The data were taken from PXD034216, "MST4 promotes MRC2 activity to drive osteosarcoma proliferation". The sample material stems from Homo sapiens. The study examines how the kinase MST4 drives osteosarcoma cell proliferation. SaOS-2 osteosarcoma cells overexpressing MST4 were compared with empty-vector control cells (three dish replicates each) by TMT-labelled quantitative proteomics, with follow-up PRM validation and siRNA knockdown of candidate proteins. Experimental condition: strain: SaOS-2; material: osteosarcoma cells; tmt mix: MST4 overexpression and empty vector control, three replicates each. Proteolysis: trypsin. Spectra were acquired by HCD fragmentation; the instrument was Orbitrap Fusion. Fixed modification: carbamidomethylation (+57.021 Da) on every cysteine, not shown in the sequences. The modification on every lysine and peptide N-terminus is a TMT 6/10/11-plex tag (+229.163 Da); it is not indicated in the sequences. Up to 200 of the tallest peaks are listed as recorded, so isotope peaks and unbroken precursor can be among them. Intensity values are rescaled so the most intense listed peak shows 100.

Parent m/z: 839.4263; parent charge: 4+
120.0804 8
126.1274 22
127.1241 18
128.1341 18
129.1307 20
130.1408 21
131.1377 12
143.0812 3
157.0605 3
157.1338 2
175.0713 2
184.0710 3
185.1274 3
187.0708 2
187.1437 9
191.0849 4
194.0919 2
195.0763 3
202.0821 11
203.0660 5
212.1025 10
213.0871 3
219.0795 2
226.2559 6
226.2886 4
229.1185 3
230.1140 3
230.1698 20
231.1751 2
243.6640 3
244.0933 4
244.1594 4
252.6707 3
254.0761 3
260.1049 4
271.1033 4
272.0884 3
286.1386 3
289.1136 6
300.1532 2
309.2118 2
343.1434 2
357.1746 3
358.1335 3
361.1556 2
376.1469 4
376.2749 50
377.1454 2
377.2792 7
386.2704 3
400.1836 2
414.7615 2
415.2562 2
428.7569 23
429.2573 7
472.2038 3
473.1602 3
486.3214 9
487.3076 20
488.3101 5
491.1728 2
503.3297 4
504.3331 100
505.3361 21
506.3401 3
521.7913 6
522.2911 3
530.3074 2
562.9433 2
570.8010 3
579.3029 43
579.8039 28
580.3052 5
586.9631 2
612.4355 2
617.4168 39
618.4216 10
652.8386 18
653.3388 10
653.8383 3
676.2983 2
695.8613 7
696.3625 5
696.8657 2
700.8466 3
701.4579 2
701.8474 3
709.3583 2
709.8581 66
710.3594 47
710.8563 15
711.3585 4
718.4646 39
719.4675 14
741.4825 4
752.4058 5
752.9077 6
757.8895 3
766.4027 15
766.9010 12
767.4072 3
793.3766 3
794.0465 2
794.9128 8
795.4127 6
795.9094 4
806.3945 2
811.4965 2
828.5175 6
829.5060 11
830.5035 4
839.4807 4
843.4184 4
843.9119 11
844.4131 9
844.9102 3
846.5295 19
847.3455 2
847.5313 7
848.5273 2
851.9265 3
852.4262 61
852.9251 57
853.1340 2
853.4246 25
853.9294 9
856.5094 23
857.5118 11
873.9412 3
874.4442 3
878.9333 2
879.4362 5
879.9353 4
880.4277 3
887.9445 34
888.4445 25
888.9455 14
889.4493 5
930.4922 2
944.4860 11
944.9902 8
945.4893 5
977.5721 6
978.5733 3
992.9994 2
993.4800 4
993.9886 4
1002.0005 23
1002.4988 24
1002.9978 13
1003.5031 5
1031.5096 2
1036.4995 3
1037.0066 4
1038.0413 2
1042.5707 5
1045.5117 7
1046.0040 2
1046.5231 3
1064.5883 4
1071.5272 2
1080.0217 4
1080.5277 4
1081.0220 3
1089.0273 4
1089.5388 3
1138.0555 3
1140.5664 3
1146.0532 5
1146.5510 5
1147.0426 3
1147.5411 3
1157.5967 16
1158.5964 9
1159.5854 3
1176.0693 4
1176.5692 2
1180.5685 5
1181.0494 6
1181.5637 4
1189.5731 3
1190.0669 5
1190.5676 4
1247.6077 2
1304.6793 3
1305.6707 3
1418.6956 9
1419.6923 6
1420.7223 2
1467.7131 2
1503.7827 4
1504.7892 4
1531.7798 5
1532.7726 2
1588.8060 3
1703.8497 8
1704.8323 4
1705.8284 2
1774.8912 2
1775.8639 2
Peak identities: 376.2749 (y1 +K); 504.3331 (y2 +Q); 252.6707 (y2++); 617.4168 (y3 +I); 309.2118 (y3++); 718.4646 (y4 +T); 846.5295 (y5 +Q); 977.5721 (y6 +M); 1064.5883 (y7 +S); 1467.7131 (y11); 386.2704 (b1 +R); 612.4355 (b3 +LL); 741.4825 (b4 +E); 856.5094 (b5 +D); 428.7569 (b5++); 1042.5707 (b7 +GE); 521.7913 (b7++); 1157.5967 (b8 +D); 579.3029 (b8++); 1304.6793 (b9 +F); 652.8386 (b9++); 1418.6956 (b10 +N); 709.8581 (b10++); 1531.7798 (b11 +L); 766.4027 (b11++); 1588.8060 (b12 +G); 794.9128 (b12++); 1703.8497 (b13 +D); 852.4262 (b13++); 1774.8912 (b14 +A); 887.9445 (b14++); 944.4860 (b15++ +L); 1002.0005 (b16++ +D); 1045.5117 (b17++ +S); 1089.0273 (b18++ +S); 1146.0532 (b19++ +N); 1189.5731 (b20++ +S); 486.3214 (y2-H2O); 487.3076 (y2-NH3); 244.1594 (y2-NH3++); 828.5175 (y5-H2O); 829.5060 (y5-NH3); 414.7615 (y5-H2O++); 415.2562 (y5-NH3++); 1140.5664 (b8-NH3); 700.8466 (b10-H2O++); 757.8895 (b11-NH3++); 843.4184 (b13-H2O++); 843.9119 (b13-NH3++); 878.9333 (b14-H2O++); 879.4362 (b14-NH3++); 992.9994 (b16-H2O++); 993.4800 (b16-NH3++); 1036.4995 (b17-H2O++); 1037.0066 (b17-NH3++); 1080.0217 (b18-H2O++); 1180.5685 (b20-H2O++); 1181.0494 (b20-NH3++); 157.0605 (int(SS-H2O)); 157.1338 (int(AL-CO)); 175.0713 (int(SS)); 184.0710 (int(SN-H2O)); 185.1274 (int(AL)); 187.0708 (int(GE)); 191.0849 (int(SM-CO)); 202.0821 (int(SN)); 203.0660 (int(DS)); 212.1025 (int(QT-H2O)); 219.0795 (int(SM)); 229.1185 (int(LD)); 230.1140 (int(QT)); 244.0933 (int(GDA)); 260.1049 (int(MQ)); 271.1033 (int(SSN-H2O)); 286.1386 (int(LGD)); 289.1136 (int(SSN)); 300.1532 (int(DAL)); 343.1434 (int(MQT-H2O)); 357.1746 (int(LGDA)); 361.1556 (int(MQT)); 376.1469 (int(SSNS)); 377.1454 (int(DFN)); 400.1836 (int(NLGD)); 120.0804 (immonium F); 230.1698 (whole tag); 126.1274 (tag reporter); 127.1241 (tag reporter); 128.1341 (tag reporter); 129.1307 (tag reporter); 130.1408 (tag reporter); 131.1377 (tag reporter); 231.1751 (whole tag M+1); 377.2792 (y1 M+1); 429.2573 (b5++ M+1); 488.3101 (y2-NH3 M+1); 505.3361 (y2 M+1); 506.3401 (y2 M+2); 522.2911 (b7++ M+1); 579.8039 (b8++ M+1); 580.3052 (b8++ M+2); 618.4216 (y3 M+1); 653.3388 (b9++ M+1); 653.8383 (b9++ M+2); 710.3594 (b10++ M+1); 710.8563 (b10++ M+2); 711.3585 (b10++ M+3); 719.4675 (y4 M+1); 766.9010 (b11++ M+1); 767.4072 (b11++ M+2); 795.4127 (b12++ M+1); 795.9094 (b12++ M+2); 830.5035 (y5-NH3 M+1); 844.4131 (b13-NH3++ M+1); 844.9102 (b13-NH3++ M+2); 847.5313 (y5 M+1); 848.5273 (y5 M+2); 852.9251 (b13++ M+1); 853.4246 (b13++ M+2); 853.9294 (b13++ M+3); 857.5118 (b5 M+1); 879.9353 (b14-NH3++ M+1); 888.4445 (b14++ M+1); 888.9455 (b14++ M+2); 889.4493 (b14++ M+3); 944.9902 (b15++ M+1); 945.4893 (b15++ M+2); 978.5733 (y6 M+1); 993.9886 (b16-NH3++ M+1); 1002.4988 (b16++ M+1); 1002.9978 (b16++ M+2); 1003.5031 (b16++ M+3); 1046.0040 (b17++ M+1); 1080.5277 (b18-H2O++ M+1); 1081.0220 (b18-H2O++ M+2); 1146.5510 (b19++ M+1); 1147.0426 (b19++ M+2); 1147.5411 (b19++ M+3); 1158.5964 (b8 M+1); 1190.0669 (b20++ M+1); 1190.5676 (b20++ M+2); 1419.6923 (b10 M+1); 1532.7726 (b11 M+1)
Leading candidate: RLLEDGEDFNLGDALDSSNSMQTIQK
Probability: 0.99
Calculated mass: 3353.6815 Da; Mass error: -1.6 ppm; Cleavages seen: 23 of 25